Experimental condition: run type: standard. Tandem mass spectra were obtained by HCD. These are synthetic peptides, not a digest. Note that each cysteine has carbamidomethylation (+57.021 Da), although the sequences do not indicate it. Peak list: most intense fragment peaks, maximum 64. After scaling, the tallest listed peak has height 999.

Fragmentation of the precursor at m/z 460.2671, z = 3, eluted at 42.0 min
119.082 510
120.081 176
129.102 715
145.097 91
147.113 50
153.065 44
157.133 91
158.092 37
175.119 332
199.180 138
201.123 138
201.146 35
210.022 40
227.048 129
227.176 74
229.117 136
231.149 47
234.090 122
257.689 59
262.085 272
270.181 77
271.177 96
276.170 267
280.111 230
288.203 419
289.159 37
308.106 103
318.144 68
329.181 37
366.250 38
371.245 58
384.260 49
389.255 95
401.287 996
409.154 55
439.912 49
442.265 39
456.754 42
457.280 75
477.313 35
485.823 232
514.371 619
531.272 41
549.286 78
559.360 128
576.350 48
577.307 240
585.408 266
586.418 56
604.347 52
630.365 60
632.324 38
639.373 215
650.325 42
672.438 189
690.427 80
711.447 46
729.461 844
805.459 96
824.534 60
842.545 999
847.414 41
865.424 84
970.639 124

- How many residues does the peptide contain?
  12 residues long.

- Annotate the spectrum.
  * 175.119 = y1 +R
* 288.203 = y2 +I
* 401.287 = y3 +L
* 201.146 = y3^2
* 514.371 = y4 +L
* 257.689 = y4^2
* 585.408 = y5 +A
* 672.438 = y6 +S
* 729.461 = y7 +G
* 842.545 = y8 +L
* 970.639 = y9 +K
* 485.823 = y9^2
* 559.360 = y10^2 +F
* 639.373 = y11^2 +C
* 262.085 = b2 +TC
* 409.154 = b3 +F
* 865.424 = b8
* 158.092 = y1-17
* 271.177 = y2-17
* 384.260 = y3-17
* 711.447 = y7-18
* 824.534 = y8-18
* 477.313 = y9-17^2
* 630.365 = y11-18^2
* 632.324 = b5-18
* 847.414 = b8-18
* 234.090 = a2
* 199.180 = int(LL-28)
* 227.176 = int(LL)
* 276.170 = int(FK)
* 280.111 = int(CF-28)
* 308.106 = int(CF)
* 329.181 = int(LGSA)
* 389.255 = int(FKL)
* 549.286 = int(CFKL)
* 120.081 = imm. F

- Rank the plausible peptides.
  * TCFKLGSALLIR [high]

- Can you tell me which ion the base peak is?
  Identity of m/z 842.545: y8 - the last 8 residues (LGSALLIR), charge 1+.